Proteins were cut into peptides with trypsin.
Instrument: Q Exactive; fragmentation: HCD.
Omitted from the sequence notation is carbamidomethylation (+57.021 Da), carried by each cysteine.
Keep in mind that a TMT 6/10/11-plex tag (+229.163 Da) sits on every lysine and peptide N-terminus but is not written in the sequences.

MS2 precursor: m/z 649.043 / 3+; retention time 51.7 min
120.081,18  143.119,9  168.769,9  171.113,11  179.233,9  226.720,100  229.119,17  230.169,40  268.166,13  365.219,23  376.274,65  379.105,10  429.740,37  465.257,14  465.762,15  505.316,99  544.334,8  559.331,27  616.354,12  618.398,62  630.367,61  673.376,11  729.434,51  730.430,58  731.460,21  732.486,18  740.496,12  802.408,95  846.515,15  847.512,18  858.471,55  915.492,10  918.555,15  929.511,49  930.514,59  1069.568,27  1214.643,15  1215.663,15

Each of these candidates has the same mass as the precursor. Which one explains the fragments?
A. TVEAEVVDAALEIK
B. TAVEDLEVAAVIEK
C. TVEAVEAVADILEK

The peptide is TVEAVEAVADILEK (C). In terms of matched b and y ions, the counts are 8 for A, 6 for B and 11 for C.

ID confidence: confident, 99%
Fragment ions: 376.274 [y1], 505.316 [y2], 618.398 [y3], 846.515 [y5], 544.334 [y8^2], 559.331 [b3], 630.367 [b4], 729.434 [b5], 858.471 [b6], 929.511 [b7], 1214.643 [b10], 143.119 [AV-28 internal], 171.113 [AV internal], 229.119 [VE internal], 230.169 [intact tag], 1215.663 [b10 M+1]